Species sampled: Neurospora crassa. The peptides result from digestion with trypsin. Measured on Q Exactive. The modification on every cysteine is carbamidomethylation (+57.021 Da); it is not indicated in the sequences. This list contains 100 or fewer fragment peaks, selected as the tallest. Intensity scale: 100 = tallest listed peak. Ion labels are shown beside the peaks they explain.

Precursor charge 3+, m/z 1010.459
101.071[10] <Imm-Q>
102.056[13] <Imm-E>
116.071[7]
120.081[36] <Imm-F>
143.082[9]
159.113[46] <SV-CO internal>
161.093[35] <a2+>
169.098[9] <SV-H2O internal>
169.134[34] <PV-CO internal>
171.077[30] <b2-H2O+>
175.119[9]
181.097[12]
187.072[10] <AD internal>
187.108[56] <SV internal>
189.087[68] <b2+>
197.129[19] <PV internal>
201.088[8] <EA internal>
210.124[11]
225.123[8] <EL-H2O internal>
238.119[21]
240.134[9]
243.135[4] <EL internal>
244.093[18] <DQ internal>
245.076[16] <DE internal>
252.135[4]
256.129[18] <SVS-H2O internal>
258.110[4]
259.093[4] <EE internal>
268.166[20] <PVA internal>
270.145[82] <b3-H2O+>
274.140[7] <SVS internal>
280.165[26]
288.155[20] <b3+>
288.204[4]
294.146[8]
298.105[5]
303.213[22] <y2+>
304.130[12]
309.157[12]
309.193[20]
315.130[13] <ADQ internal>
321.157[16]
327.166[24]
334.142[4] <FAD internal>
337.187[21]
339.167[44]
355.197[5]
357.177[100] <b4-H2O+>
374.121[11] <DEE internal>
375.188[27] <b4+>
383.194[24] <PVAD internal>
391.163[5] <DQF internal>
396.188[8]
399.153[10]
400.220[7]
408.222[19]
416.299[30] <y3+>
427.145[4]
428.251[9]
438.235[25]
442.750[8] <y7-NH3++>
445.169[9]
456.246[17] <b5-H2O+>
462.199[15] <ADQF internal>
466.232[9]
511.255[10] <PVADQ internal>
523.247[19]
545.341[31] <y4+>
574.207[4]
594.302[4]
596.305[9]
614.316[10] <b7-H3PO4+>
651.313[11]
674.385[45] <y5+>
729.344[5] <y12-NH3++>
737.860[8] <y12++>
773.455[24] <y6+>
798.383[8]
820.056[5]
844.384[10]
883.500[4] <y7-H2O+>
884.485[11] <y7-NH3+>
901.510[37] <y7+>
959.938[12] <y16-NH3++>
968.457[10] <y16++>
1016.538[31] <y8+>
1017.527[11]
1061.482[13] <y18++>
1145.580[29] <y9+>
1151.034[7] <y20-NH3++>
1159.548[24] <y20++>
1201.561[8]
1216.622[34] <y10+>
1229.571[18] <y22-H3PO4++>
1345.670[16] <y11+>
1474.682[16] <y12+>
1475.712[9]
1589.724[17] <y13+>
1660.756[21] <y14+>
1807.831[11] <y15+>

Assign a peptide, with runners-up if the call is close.
1) TSVSVGT(ph)PVADQFADEEAEDQVEELRK (confidence 99%)

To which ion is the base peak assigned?
That's b4-H2O+ at m/z 357.177, in other words the first 4 residues (TSVS), charge 1+ after loss of water.

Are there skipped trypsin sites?
1 in total, after R26.